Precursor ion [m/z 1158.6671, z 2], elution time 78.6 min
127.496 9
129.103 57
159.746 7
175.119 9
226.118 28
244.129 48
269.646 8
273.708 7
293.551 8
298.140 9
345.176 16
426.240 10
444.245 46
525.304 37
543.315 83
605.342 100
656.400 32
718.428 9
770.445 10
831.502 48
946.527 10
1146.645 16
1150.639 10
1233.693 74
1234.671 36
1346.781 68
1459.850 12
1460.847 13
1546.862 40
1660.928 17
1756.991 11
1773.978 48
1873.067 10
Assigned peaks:
- y1 +R, 175.119
- y5, 605.342
- y6 +L, 718.428
- y7 +L, 831.502
- y8 +D, 946.527
- y10 +SL, 1146.645
- y11 +S, 1233.693
- y12 +I, 1346.781
- y13 +I, 1459.850
- y14 +S, 1546.862
- y15 +N, 1660.928
- y16 +L, 1773.978
- y17 +V, 1873.067
- b4, 444.245
- b5 +V, 543.315
- b6 +L, 656.400
- b7 +N, 770.445
- y16-NH3, 1756.991
- b3-H2O, 298.140
- b4-H2O, 426.240
- b5-H2O, 525.304
- internal DK, 244.129
- internal TDK, 345.176
- y13 13C, 1460.847
Possible identities: {"VTDKVLNSIISSLDLLPYGLR": 0.99}
Formula: C105H178N26O32 | Theoretical neutral mass: 2315.3100 Da | Error: +4.1 ppm | Intensity explained: 82% | Bond coverage: 13 of 20 | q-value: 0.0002 | Protein: Ras GTPase-activating-like protein IQGAP2 (IQGAP2, Q13576) | Location: 1054-1074 | Protein's organism: Homo sapiens | Measured neutral mass: 2315.320 Da

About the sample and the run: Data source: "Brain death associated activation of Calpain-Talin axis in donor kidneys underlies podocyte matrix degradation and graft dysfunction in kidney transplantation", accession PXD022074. The sample was taken from Homo sapiens. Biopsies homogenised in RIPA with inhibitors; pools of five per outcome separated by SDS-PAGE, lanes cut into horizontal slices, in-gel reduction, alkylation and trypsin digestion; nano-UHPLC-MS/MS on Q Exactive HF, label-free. Protease used: trypsin. Measured on Q Exactive HF.